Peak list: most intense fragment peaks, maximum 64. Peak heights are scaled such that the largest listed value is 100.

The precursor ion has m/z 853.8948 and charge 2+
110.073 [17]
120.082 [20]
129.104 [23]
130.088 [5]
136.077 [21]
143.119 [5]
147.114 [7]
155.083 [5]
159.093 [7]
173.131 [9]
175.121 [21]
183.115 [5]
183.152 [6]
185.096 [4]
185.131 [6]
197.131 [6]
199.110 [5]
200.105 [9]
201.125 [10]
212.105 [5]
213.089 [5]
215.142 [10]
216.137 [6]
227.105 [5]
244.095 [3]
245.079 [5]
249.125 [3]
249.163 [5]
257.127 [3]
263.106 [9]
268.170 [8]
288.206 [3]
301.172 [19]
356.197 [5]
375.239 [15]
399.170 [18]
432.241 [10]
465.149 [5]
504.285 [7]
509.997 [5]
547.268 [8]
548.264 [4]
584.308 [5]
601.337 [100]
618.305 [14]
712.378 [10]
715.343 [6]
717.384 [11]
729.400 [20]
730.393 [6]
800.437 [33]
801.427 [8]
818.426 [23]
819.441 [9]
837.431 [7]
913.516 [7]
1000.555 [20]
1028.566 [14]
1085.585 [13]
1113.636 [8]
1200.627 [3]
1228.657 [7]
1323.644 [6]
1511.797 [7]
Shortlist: {"FDEDDGPITVADAWR": "99%"}
Mods: none | Formula: C75H107N19O27 | Monoisotopic mass: 1705.7584 Da | Error: +9.8 ppm | Backbone bonds with an ion: 8 of 14 | Protein: E3 ubiquitin-protein ligase RNF19B (RNF19B, Q6ZMZ0) | Position in protein: 460-474
What each peak is:
- y1, 175.121
- y3, 432.241
- y4, 547.268
- y5, 618.305
- y7, 818.426
- y9, 1028.566
- y10, 1085.585
- b2, 263.106
- F immonium, 120.082
- W immonium, 159.093

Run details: Source organism: Homo sapiens. Fragmentation | HCD.